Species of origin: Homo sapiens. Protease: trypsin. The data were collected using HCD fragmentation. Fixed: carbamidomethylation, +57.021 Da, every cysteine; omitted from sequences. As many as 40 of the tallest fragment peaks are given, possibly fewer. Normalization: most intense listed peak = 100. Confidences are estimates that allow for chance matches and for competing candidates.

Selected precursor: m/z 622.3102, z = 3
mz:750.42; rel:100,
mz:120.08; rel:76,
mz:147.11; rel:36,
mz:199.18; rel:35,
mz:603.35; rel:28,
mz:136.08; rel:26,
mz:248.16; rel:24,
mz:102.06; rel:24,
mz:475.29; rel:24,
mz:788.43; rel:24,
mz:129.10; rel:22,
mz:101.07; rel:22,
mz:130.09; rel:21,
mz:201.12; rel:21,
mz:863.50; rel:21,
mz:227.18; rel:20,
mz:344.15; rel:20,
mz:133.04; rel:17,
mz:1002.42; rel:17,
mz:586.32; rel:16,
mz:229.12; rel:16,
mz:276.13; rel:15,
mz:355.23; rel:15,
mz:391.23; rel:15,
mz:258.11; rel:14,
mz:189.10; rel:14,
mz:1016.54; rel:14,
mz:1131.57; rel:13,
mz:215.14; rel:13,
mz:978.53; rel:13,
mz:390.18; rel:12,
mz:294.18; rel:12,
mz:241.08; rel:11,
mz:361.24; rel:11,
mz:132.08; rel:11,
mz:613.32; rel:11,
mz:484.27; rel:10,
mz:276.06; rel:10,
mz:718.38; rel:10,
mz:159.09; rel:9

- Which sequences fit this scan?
  LLQEENCDIFQNLTK, probability 0.99

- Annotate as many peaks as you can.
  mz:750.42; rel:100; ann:y6,
mz:120.08; rel:76; ann:imm F,
mz:147.11; rel:36; ann:y1,
mz:199.18; rel:35; ann:a2,
mz:603.35; rel:28; ann:y5,
mz:136.08; rel:26; ann:n/a,
mz:248.16; rel:24; ann:y2,
mz:102.06; rel:24; ann:imm E,
mz:475.29; rel:24; ann:y4,
mz:788.43; rel:24; ann:n/a,
mz:129.10; rel:22; ann:y1-18,
mz:101.07; rel:22; ann:imm Q,
mz:130.09; rel:21; ann:y1-17,
mz:201.12; rel:21; ann:internal-DI-28,
mz:863.50; rel:21; ann:y7,
mz:227.18; rel:20; ann:b2,
mz:344.15; rel:20; ann:n/a,
mz:133.04; rel:17; ann:imm C(cam),
mz:1002.42; rel:17; ann:b8,
mz:586.32; rel:16; ann:y5-17,
mz:229.12; rel:16; ann:internal-DI,
mz:276.13; rel:15; ann:internal-FQ,
mz:355.23; rel:15; ann:b3,
mz:391.23; rel:15; ann:n/a,
mz:258.11; rel:14; ann:internal-QE,
mz:189.10; rel:14; ann:n/a,
mz:1016.54; rel:14; ann:n/a,
mz:1131.57; rel:13; ann:n/a,
mz:215.14; rel:13; ann:internal-LT,
mz:978.53; rel:13; ann:y8,
mz:390.18; rel:12; ann:internal-FQN,
mz:294.18; rel:12; ann:n/a,
mz:241.08; rel:11; ann:n/a,
mz:361.24; rel:11; ann:y3,
mz:132.08; rel:11; ann:n/a,
mz:613.32; rel:11; ann:b5,
mz:484.27; rel:10; ann:b4,
mz:276.06; rel:10; ann:internal-CD,
mz:718.38; rel:10; ann:n/a,
mz:159.09; rel:9; ann:n/a